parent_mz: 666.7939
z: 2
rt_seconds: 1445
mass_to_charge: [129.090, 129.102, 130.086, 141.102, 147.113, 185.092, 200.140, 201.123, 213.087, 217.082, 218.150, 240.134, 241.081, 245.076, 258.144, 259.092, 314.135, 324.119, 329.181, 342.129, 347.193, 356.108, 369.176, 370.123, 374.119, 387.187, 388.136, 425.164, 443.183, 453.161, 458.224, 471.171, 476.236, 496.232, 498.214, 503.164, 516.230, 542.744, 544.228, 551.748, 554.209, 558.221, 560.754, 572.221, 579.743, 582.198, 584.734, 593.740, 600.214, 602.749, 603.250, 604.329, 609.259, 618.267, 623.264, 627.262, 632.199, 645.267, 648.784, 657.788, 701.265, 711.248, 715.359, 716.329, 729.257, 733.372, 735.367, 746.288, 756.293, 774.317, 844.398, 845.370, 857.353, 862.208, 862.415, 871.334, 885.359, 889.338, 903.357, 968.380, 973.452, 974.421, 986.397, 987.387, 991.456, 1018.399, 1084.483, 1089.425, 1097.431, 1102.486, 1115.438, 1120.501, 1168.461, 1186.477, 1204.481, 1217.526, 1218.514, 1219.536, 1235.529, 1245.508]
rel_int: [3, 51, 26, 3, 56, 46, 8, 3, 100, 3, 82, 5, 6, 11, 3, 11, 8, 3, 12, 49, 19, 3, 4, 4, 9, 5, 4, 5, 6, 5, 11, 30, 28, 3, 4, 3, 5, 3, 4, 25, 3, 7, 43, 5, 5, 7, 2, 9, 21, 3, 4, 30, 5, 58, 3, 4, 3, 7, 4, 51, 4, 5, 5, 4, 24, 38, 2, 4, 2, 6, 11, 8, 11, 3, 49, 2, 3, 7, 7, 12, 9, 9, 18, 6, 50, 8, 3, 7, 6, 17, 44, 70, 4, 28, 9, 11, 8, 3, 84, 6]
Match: PDEEEEKEEAK
Confidence in the match: 99%
Elemental formula: C54H85N13O26
Monoisotopic mass: 1331.5729 Da
Error: +0.3 ppm
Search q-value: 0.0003
Protein match: Zinc finger CCHC domain-containing protein 17 (ZCCHC17, Q9NP64)
Residues: 159-169
Measured neutral mass: 1331.573 Da
Order not shown by the fragments: none
Peak annotations:
- y1-H2O, 129.102
- y1-NH3, 130.086
- y1, 147.113
- a2, 185.092
- y2-H2O, 200.140
- y2-NH3, 201.123
- b2, 213.087
- int DE-CO, 217.082
- y2, 218.150
- int EK-H2O, 240.134
- int EE-H2O, 241.081
- int DE, 245.076
- int EK, 258.144
- int EE, 259.092
- a3, 314.135
- b3-H2O, 324.119
- y3-H2O, 329.181
- b3, 342.129
- y3, 347.193
- int DEE-H2O, 356.108
- int EEK-H2O, 369.176
- int EEE-H2O, 370.123
- int DEE, 374.119
- int EEK, 387.187
- int EEE, 388.136
- b4-H2O, 453.161
- y4-H2O, 458.224
- b4, 471.171
- y4, 476.236
- y8++, 496.232
- int DEEE, 503.164
- int EEEK, 516.230
- y9-H2O++, 551.748
- b9++, 558.221
- y9++, 560.754
- a5, 572.221
- b5-H2O, 582.198
- b10-H2O++, 584.734
- b10++, 593.740
- b5, 600.214
- y5, 604.329
- y10-H2O++, 609.259
- y10++, 618.267
- prec-H2O++, 657.788
- a6, 701.265
- b6-H2O, 711.248
- y6-H2O, 715.359
- b6, 729.257
- y6, 733.372
- y7-H2O, 844.398
- b7, 857.353
- y7, 862.415
- b8-H2O, 968.380
- y8-H2O, 973.452
- b8, 986.397
- y8, 991.456
- b9-H2O, 1097.431
- y9-H2O, 1102.486
- b9, 1115.438
- y9, 1120.501
- b10-H2O, 1168.461
- b10, 1186.477
- y10-H2O, 1217.526
- y10, 1235.529

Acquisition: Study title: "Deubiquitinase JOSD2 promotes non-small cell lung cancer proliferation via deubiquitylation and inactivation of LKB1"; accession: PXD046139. The sample is from Homo sapiens. The digesting enzyme was trypsin. Spectra were recorded on Q Exactive Plus using HCD fragmentation.